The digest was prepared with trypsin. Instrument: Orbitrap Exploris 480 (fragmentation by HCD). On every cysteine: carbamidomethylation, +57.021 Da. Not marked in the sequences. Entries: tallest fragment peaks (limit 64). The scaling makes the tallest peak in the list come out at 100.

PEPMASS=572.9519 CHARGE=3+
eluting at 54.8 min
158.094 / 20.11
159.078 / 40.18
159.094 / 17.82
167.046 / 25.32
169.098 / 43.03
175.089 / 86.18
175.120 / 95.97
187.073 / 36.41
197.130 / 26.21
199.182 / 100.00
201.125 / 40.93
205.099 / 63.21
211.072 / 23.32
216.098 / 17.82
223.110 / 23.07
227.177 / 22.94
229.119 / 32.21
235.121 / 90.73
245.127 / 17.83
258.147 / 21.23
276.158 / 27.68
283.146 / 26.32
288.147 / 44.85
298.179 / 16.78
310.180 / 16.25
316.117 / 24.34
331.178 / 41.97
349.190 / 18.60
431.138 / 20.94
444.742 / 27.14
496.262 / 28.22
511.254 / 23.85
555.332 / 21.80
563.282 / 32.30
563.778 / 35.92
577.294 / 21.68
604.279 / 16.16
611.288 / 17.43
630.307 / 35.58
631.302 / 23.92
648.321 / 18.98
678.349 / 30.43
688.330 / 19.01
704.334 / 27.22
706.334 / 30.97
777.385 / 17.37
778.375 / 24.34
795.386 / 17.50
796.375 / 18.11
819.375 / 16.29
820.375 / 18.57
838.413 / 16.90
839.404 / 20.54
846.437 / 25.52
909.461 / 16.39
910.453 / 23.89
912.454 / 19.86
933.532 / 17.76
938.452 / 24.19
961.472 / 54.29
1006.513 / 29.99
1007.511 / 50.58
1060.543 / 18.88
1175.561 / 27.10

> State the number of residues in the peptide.
Length: 15 residues.

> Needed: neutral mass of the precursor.
M = (m/z − 1.00728) × 3 = 1715.834 Da.

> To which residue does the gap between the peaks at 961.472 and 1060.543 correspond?
A difference of 99.071 is observed; it matches valine (V), residue mass 99.068.

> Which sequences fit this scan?
* LLDAEDVDTTRPDEK - firm

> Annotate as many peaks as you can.
199.182 -> a2; 961.472 -> y8; 276.158 -> y2; 1175.561 -> y10; 846.437 -> y7; 227.177 -> b2; 258.147 -> y2-H2O; 688.330 -> y12^2; 1060.543 -> y9

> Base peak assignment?
The peak at m/z 199.182 is a2: the first 2 residues (LL), charge 1+, minus CO.

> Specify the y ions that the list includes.
y2, y7, y8, y9, y10 and y12.